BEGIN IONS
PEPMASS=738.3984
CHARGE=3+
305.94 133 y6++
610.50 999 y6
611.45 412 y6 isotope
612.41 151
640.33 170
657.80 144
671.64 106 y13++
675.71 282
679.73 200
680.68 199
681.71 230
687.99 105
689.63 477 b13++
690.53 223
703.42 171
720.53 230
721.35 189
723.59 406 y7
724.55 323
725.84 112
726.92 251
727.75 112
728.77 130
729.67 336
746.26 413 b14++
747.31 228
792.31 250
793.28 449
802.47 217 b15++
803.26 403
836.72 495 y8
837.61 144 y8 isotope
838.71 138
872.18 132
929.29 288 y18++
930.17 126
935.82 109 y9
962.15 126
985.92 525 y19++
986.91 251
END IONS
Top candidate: DQLDSALEGVDLVIIPAGIPR + a sodium ion in place of a proton (+21.982 Da) (site open)
Posterior probability: 40%
Close rivals: another sequence or form (60%)
Observed mass: 2212.173 Da

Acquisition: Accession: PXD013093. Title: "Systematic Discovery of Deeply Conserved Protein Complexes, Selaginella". The sample analysed here came from Selaginella moellendorffii. Conditions of this sample: run type: fraction series; material: green tissue; extract: native protein extract, size exclusion chromatography; fraction: SEC fraction 30. The peptides result from digestion with trypsin. Instrument: Orbitrap Fusion Lumos. Low-resolution MS/MS; allow 0.5 m/z on fragment masses.